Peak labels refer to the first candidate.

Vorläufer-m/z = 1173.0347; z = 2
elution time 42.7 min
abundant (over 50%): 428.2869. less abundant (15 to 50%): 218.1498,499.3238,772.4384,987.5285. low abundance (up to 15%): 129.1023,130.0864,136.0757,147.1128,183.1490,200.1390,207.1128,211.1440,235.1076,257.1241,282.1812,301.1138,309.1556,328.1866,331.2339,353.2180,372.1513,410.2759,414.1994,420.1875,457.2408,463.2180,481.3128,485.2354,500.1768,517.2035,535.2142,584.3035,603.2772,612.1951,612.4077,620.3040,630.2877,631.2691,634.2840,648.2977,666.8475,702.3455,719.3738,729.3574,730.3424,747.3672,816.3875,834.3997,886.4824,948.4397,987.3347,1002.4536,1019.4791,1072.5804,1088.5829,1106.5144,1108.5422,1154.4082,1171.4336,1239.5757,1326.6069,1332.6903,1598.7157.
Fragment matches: y1-18 at 129.1023, y1-17 at 130.0864, imm Y at 136.0757, y1 at 147.1128, int. PL-28 at 183.1490, y2-18 at 200.1390, a2 at 207.1128, int. PL at 211.1440, y2 at 218.1498, b2 at 235.1076, int. AGQ at 257.1241, int. LAP at 282.1812, int. GQD at 301.1138, int. DIV at 328.1866, y3 at 331.2339, int. APLA at 353.2180, int. AGQD at 372.1513, y4-18 at 410.2759, int. GQDI at 414.1994, b4 at 420.1875, y4 at 428.2869, y5 at 499.3238, b5-18 at 517.2035, b5 at 535.2142, y6 at 612.4077, a6 at 620.3040, b6-18 at 630.2877, b6-17 at 631.2691, b6 at 648.2977, a7 at 719.3738, b7-18 at 729.3574, b7-17 at 730.3424, b7 at 747.3672, y7 at 772.4384, b8-18 at 816.3875, b8 at 834.3997, y8 at 886.4824, b9 at 948.4397, y9 at 987.5285, b10-17 at 1002.4536, b10 at 1019.4791, y10 at 1088.5829, b11 at 1106.5144, y11 at 1239.5757, y12 at 1326.6069, y15 at 1598.7157
Suggested sequence: YAGQDIVSNASC[Trioxidation]TTNC[Carbamidomethyl]LAPLAK
Posterior probability: 0.90
Modifications: trioxidation on C12 and carbamidomethylation on C16
Intensity explained: 89%
Observed mass: 2344.055 Da
Residues whose order the peaks leave open: Y1-A2, G3-Q4

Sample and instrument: Protease: trypsin. Note that the data were acquired on Orbitrap Exploris 480 with HCD fragmentation.